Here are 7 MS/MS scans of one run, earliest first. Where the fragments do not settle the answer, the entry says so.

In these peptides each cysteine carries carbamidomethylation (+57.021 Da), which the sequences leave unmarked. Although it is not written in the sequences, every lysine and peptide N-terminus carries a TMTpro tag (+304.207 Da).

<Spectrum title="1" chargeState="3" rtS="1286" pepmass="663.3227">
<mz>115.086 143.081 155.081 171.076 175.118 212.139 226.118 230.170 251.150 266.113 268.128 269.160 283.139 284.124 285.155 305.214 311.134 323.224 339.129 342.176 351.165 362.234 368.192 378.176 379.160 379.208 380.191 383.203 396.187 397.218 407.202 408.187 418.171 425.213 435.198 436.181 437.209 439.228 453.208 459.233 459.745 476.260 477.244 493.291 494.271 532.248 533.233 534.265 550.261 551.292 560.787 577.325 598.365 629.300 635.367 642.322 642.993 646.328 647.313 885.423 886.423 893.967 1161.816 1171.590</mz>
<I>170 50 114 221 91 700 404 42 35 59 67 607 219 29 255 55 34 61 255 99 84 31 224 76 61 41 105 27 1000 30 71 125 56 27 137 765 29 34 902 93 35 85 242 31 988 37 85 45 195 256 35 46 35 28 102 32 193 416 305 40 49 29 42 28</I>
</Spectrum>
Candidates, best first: unknown

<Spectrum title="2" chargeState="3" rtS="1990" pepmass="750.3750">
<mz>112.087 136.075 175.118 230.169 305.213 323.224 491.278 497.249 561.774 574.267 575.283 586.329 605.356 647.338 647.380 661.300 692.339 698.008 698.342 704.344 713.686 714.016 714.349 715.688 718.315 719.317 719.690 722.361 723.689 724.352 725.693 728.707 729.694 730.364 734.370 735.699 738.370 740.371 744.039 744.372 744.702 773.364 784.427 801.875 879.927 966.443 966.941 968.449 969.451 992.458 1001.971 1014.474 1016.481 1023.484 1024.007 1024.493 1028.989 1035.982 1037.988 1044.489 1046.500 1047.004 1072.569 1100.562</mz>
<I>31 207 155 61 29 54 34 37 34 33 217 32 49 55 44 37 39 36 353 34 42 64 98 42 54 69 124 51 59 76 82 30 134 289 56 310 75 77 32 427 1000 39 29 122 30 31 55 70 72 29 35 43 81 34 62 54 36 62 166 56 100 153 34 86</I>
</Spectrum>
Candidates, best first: unidentified

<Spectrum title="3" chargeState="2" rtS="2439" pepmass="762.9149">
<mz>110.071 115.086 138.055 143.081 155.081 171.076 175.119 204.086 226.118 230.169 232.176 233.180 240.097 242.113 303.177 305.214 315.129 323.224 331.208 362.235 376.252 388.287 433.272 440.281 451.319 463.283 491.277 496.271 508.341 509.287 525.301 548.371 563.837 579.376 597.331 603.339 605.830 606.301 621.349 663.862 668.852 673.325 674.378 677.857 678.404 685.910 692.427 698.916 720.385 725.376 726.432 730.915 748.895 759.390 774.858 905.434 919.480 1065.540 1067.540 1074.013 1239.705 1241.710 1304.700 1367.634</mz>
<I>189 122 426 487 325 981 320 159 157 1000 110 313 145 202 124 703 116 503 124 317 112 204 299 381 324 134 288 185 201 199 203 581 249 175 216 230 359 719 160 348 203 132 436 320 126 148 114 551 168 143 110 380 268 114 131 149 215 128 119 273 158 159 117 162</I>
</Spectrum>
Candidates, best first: unassigned

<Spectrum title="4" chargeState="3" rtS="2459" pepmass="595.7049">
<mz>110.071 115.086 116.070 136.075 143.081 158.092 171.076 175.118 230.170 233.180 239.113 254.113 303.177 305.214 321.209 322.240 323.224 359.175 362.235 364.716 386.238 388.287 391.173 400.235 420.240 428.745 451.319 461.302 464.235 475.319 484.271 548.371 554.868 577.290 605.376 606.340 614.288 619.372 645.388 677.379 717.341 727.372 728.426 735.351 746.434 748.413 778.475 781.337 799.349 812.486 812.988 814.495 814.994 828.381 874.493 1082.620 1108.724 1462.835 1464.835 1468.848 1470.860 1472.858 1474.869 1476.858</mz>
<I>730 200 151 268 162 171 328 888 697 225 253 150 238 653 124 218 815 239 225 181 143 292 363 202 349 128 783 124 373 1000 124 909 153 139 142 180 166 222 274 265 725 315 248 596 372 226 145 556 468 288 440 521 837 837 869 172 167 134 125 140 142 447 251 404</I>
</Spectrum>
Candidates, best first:
  DSVAAGKPK (fair)
Fragment assignments:
cleaved tag: 305.214
b1: 420.240
y1: 451.319
y2: 548.371
y5²⁺: 554.868
b3: 606.340
b7²⁺: 619.372
b4: 677.379
b5: 748.413
y5: 1108.724

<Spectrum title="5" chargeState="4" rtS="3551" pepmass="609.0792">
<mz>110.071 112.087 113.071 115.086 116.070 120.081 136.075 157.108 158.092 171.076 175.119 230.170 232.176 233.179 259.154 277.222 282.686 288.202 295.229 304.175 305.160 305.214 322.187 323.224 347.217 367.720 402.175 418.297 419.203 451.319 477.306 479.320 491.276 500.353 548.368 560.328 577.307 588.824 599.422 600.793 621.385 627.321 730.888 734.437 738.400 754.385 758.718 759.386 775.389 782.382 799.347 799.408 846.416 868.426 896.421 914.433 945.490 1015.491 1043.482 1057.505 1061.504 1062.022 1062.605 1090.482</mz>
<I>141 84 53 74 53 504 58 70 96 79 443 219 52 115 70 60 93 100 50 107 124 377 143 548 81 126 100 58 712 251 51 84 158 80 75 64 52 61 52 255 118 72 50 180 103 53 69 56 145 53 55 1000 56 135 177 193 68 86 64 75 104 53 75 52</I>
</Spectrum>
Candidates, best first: no peptide assigned

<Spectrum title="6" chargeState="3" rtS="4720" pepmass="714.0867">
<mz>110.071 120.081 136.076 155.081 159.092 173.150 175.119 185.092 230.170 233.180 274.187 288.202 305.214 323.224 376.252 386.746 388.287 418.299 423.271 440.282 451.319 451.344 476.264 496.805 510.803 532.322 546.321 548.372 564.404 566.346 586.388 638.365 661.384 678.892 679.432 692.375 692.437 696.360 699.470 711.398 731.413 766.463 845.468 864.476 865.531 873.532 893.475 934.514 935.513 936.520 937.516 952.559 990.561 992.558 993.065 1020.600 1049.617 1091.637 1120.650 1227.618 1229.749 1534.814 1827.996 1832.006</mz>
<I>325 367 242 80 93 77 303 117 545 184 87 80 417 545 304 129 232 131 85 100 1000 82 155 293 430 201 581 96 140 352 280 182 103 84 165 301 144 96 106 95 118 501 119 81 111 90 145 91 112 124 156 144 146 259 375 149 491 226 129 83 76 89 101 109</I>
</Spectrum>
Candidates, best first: no confident match

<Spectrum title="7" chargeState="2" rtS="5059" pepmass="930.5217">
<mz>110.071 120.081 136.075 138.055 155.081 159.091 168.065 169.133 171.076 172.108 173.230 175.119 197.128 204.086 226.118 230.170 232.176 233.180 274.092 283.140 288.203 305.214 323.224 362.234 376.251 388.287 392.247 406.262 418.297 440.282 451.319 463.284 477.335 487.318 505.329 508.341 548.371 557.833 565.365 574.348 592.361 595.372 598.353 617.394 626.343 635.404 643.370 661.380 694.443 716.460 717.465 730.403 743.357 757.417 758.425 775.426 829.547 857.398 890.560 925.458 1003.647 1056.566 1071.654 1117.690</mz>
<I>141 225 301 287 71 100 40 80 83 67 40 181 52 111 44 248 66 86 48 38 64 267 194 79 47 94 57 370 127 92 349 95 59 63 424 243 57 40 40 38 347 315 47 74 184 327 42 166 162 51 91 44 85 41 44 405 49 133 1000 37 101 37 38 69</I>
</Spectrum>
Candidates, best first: no reliable match

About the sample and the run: In terms of species, the sample is from Homo sapiens. Digestion: trypsin. Recorded with HCD fragmentation (instrument: Orbitrap Exploris 480).